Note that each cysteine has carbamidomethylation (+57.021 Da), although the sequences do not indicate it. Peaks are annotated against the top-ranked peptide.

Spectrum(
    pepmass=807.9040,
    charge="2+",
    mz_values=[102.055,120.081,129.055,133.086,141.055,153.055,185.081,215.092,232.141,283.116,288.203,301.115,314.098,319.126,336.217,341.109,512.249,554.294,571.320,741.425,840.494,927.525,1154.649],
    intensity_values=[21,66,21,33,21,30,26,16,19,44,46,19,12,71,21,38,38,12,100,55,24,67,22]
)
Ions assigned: y2 +IR = 288.203, y5 +PGE = 571.320, y7 +AV = 741.425, y8 +V = 840.494, y9 +S = 927.525, y12 +GGL = 1154.649, y5-NH3 = 554.294, b3-H2O = 314.098, imm(E) = 102.055
Proposed peptide: DSEEGGLSVAVPGEIR, good
Modified residues: none; Molecular formula: C67H111N19O27; Precursor error: +2.3 ppm; Matched intensity: 44%; Bond coverage: 6 of 15; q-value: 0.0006; From protein: Glutathione hydrolase 1 proenzyme (Ggt1, P07314); Location: 123-138; Taxon: Rattus norvegicus; Neutral mass: 1613.793 Da; Order not fixed by the main ion series: D1-E4, G5-L7, A10-V11, P12-E14, I15-R16

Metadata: The specimen is from Rattus norvegicus. Sample details: method: nanoLC-MS/MS, data-dependent acquisition, label-free. Digested with trypsin.